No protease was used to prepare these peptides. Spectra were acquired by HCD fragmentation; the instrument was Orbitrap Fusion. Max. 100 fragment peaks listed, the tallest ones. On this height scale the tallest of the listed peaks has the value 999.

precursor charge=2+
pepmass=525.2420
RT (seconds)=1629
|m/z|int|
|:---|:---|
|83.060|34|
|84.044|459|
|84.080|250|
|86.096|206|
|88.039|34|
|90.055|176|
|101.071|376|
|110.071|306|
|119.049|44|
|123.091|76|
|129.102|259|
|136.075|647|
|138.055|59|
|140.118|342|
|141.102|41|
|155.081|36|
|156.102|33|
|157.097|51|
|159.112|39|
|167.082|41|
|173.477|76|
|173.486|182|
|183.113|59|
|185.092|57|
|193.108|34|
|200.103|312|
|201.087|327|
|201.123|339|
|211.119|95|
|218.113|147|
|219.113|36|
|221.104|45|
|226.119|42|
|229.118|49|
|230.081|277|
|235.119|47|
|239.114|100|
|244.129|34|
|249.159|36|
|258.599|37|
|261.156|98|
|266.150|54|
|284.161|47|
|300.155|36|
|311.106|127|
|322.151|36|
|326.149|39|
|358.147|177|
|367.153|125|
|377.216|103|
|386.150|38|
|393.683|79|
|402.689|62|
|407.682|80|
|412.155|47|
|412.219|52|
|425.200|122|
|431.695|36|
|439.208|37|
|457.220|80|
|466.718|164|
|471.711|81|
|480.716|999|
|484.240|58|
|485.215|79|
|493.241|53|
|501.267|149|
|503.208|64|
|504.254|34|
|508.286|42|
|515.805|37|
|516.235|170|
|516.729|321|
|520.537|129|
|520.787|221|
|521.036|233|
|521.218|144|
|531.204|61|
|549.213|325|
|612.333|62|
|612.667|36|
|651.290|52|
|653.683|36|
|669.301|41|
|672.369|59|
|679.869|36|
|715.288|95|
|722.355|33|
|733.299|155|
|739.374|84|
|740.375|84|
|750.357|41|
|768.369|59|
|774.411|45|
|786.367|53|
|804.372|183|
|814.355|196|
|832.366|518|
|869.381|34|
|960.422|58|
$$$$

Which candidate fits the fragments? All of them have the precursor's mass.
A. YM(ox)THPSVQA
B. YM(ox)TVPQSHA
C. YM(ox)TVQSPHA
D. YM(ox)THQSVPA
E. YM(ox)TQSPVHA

Option A, YM(ox)THPSVQA. Tally of matched b and y ions: 12 for A, 6 for B, 6 for C, 8 for D and 6 for E.

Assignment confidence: almost certain, 99%
Interpreted peaks: 84.04 = immonium Q-NH3; 90.06 = y1; 101.07 = immonium Q; 110.07 = immonium H; 136.08 = immonium Y; 157.10 = int PS-CO; 167.08 = int PS-H2O; 185.09 = int PS; 200.10 = y2-H2O; 201.09 = y2-NH3; 211.12 = int TH-CO; 218.11 = y2; 221.10 = int TH-H2O; 235.12 = int HP; 239.11 = int TH; 266.15 = int PSV-H2O; 284.16 = int PSV; 300.16 = y3-NH3; 311.11 = b2; 322.15 = int HPS; 358.15 = b6-H2O^2; 367.15 = b6^2; 386.15 = int M(ox)TH; 407.68 = b7-H2O^2; 412.16 = b3; 412.22 = int PSVQ; 471.71 = b8-H2O^2; 480.72 = b8^2; 484.24 = y5-NH3; 485.22 = b4-CH4SO; 493.24 = parent-CH4SO^2; 501.27 = y5; 516.24 = parent-H2O^2; 516.73 = parent-NH3^2; 521.22 = a4; 531.20 = b4-H2O; 549.21 = b4; 669.30 = b6-CH4SO; 715.29 = b6-H2O; 733.30 = b6; 739.37 = y7; 768.37 = b7-CH4SO; 804.37 = a7; 814.36 = b7-H2O; 832.37 = b7; 869.38 = y8-NH3; 960.42 = b8